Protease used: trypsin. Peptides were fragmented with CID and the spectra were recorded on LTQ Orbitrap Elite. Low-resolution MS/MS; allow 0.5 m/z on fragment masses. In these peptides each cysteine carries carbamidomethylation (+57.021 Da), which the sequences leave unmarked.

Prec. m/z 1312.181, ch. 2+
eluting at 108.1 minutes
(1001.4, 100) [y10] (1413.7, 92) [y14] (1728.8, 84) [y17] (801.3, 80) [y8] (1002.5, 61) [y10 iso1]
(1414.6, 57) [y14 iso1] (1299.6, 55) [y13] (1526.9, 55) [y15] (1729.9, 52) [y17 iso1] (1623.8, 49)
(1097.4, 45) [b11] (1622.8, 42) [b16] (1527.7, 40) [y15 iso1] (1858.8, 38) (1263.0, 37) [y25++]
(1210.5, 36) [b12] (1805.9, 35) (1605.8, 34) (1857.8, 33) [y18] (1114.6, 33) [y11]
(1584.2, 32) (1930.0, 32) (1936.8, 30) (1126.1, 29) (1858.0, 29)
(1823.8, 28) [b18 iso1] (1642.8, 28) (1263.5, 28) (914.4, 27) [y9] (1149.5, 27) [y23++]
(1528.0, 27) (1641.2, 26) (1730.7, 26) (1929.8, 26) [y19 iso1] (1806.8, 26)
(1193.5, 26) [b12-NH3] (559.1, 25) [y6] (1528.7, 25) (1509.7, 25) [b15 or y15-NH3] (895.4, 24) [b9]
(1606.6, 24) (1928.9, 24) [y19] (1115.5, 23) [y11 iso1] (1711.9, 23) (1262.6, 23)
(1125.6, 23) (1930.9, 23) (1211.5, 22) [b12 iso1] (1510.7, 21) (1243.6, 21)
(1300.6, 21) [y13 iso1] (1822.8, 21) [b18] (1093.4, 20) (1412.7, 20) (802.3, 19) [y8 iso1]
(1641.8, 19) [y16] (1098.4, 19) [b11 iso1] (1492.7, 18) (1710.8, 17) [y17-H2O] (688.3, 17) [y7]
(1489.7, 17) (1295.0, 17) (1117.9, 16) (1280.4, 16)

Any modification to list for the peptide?
Nope.

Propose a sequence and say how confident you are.
VPELGAQAESDINGQISILENAVAGK
Conf.: almost certain, 99%
Other candidates: -

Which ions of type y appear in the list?
y6, y7, y8, y9, y10, y11, y13, y14, y15, y16, y17, y18, y19, y23 and y25.

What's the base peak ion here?
The identity of the m/z 1001.4 peak is y10: the last 10 residues (SILENAVAGK), charge 1+.

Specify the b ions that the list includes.
b9, b11, b12, b16 and b18.

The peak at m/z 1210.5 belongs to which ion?
The annotation at m/z 1210.5 is b12, which stands for the first 12 residues (VPELGAQAESDI), charge 1+.